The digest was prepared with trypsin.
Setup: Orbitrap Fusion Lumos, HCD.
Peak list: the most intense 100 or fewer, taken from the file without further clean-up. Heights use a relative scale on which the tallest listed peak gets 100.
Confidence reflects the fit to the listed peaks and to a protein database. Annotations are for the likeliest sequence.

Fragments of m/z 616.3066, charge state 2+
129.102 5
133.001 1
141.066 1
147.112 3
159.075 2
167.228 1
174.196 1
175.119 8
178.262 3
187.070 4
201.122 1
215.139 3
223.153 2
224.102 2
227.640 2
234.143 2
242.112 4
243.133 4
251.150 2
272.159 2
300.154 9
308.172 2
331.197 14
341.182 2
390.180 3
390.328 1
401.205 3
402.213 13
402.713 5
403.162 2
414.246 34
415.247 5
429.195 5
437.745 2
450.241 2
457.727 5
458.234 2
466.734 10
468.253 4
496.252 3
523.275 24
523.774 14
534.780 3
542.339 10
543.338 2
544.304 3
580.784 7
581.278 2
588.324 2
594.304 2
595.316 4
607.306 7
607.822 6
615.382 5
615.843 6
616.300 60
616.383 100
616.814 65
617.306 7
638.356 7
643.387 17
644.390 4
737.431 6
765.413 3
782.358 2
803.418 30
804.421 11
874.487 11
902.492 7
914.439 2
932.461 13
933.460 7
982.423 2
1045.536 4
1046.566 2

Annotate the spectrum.
y1 (175.12) | y4 (414.25) | y5 (542.34) | y6 (643.39) | y7 (803.42) | y7++ (402.21) | y8 (932.46) | y8++ (466.73) | y9 (1045.54) | y9++ (523.28) | y10++ (580.78) | b2 (187.07) | b3 (300.15) | b4 (429.20) | y8-H2O++ (457.73) | a2 (159.08) | a3 (272.16) | a4 (401.21) | precursor-H2O++ (607.31) | int(LE-CO) (215.14) | int(LE) (243.13) | int(C(+57.02)TK) (390.18) | int(LEC(+57.02)) (403.16) | y7++ M+1 (402.71) | y4 M+1 (415.25) | y9++ M+1 (523.77) | y5 M+1 (543.34) | y6 M+1 (644.39) | y7 M+1 (804.42) | y8 M+1 (933.46)

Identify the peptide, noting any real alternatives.
ADLEC(+57.02)TKPAAR
Estimated confidence: 0.99

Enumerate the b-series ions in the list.
b2, b3 and b4.

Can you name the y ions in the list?
y1, y4, y5, y6, y7, y8, y9 and y10.

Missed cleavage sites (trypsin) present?
Missed sites: 0.

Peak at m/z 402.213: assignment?
Ion: y7++. m/z: 402.213. Corresponds to the last 7 residues (CTKPAAR), charge 2+.